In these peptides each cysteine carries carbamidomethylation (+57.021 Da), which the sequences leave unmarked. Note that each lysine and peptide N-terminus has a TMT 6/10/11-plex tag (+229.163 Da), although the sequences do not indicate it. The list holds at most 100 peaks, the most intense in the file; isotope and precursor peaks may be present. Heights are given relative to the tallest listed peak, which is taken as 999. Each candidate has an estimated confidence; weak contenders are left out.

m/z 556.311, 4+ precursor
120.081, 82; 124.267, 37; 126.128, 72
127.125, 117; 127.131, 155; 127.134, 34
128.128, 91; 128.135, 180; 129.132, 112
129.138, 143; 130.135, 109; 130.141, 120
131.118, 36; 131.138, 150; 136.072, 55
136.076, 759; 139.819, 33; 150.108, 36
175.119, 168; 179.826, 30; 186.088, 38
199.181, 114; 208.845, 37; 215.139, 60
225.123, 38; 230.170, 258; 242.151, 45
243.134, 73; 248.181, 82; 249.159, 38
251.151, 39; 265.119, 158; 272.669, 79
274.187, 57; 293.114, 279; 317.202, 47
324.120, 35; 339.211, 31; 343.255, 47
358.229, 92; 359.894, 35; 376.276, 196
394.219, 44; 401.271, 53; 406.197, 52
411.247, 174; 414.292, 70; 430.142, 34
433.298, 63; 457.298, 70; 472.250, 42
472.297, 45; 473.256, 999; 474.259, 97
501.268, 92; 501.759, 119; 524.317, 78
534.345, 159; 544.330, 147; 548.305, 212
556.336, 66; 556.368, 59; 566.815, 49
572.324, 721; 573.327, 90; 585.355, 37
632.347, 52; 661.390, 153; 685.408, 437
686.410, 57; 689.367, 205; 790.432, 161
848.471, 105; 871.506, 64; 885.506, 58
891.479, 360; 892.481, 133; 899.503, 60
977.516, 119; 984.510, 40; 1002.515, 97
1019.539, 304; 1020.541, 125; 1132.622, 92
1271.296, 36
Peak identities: 473.256 [b2], 136.076 [immonium Y], 572.324 [b3], 685.408 [b4], 891.479 [y7], 1019.539 [y8], 293.114 [internal YE], 230.170 [tag ion], 548.305 [y4], 128.135 [reporter], 411.247 [y3], 175.119 [y1], 790.432 [y6], 265.119 [internal YE-CO], 127.131 [reporter], 661.390 [y5], 131.138 [reporter], 544.330 [a3], 129.138 [reporter], 892.481 [y7 iso1], 1020.541 [y8 iso1], 130.141 [reporter], 977.516 [b6], 501.759 [y8-NH3^2+], 127.125 [reporter], 129.132 [reporter], 130.135 [reporter], 848.471 [b5], 1002.515 [y8-NH3], 474.259 [b2 iso1], 1132.622 [y9], 501.268 [y8-H2O^2+], 358.229 [b1], 128.128 [reporter], 573.327 [b3 iso1], 243.134 [internal EL], 126.128 [reporter], 215.139 [internal EL-CO], 274.187 [y2], 686.410 [b4 iso1], 406.197 [internal IYE], 566.815 [y9^2+], 242.151 [internal IQ], 394.219 [y3-NH3], 251.151 [internal LH], 225.123 [internal EL-H2O], 127.134 [reporter]
Best hit: QDVIYELIQTELHHVR
Certainty: almost certain
Chemical formula: C97[13C]4H161N26[15N]O29; Matched intensity: 78%; Species: Mus musculus; Neutral mass: 2221.215 Da; Residues whose order the peaks leave open: none

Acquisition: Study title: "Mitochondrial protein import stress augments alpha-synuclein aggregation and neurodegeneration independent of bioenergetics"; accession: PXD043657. Sample species: Mus musculus. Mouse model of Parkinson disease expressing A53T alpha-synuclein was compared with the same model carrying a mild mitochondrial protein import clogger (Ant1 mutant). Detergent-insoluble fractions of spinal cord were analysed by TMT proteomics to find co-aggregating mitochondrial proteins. Triton X-100 insoluble spinal cord fraction, EasyPep trypsin/Lys-C digestion, TMT labelling, pooled, high-pH reversed-phase fractionation into 8 fractions, 135 min nanoLC gradient, Orbitrap Fusion Lumos, MS2 at 50k resolution. Experimental condition: material: spinal cord, Triton X-100 insoluble fraction; extract: 0.5% Triton X-100 insoluble fraction. The protein sample was treated with trypsin for digestion. The spectra were recorded on Orbitrap Fusion Lumos.